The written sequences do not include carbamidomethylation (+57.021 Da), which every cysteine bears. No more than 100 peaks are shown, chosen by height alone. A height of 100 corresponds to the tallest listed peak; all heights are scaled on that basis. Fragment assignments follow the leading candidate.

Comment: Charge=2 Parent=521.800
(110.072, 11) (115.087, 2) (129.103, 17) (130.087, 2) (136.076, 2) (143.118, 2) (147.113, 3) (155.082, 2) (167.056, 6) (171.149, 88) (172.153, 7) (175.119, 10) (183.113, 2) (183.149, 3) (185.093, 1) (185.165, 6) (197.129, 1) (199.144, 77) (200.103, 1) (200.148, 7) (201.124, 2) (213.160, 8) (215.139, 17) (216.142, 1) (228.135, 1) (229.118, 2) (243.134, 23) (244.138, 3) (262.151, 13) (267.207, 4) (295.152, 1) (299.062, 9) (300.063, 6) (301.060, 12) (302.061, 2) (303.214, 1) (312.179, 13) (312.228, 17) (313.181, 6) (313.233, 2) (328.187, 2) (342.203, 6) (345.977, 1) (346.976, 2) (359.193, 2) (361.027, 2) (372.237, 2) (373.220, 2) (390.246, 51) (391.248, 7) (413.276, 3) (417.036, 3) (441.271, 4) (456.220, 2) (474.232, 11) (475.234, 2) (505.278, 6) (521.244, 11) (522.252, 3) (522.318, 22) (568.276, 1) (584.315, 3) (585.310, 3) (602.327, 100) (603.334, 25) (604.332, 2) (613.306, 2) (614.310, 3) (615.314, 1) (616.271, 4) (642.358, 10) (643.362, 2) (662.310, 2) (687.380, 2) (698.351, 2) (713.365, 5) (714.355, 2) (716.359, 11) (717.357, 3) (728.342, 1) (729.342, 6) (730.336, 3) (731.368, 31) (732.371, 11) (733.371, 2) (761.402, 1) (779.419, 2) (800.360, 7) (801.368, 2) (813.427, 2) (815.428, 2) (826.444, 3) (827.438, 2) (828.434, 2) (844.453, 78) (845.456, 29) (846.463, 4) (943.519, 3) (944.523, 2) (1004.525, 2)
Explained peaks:
y1-H2O: 129.103
y1-NH3: 130.087
y1: 147.113
a2: 171.149
a2+i: 172.153
int. VL-CO: 185.165
b2: 199.144
b2+i: 200.148
int. VL: 213.160
int. LE-CO: 215.139
int. LE-CO+i: 216.142
int. LE: 243.134
int. SR: 244.138
y2: 303.214
b3: 312.228
b3+i: 313.233
int. VLE: 342.203
y3-H2O: 372.237
y3-NH3: 373.220
y3: 390.246
y3+i: 391.248
a4: 413.276
b4: 441.271
int. PDSR: 456.220
y4: 505.278
y5-H2O: 584.315
y5: 602.327
y5+i: 603.334
y5+2i: 604.332
y6-H2O: 713.365
y6: 731.368
y6+i: 732.371
y6+2i: 733.371
y7-H2O: 826.444
y7: 844.453
y7+i: 845.456
y7+2i: 846.463
y8: 943.519
y8+i: 944.523
Top candidate: VVLEPDSRK, very high, 99%
PTMs: none; Chemical formula: C45H79N13O15; Monoisotopic mass: 1041.5819 Da; Bond coverage: 8 of 8; Protein's organism: Homo sapiens; Measured neutral mass: 1041.585 Da; Order not fixed by the main ion series: none

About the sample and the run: Source organism: Homo sapiens. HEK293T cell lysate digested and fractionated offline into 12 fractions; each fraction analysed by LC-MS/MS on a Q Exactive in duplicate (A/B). Experimental condition: strain: HEK293T; material: cells; method: Q Exactive, data-dependent MS/MS. Digestion was done with trypsin. Fragmentation = HCD.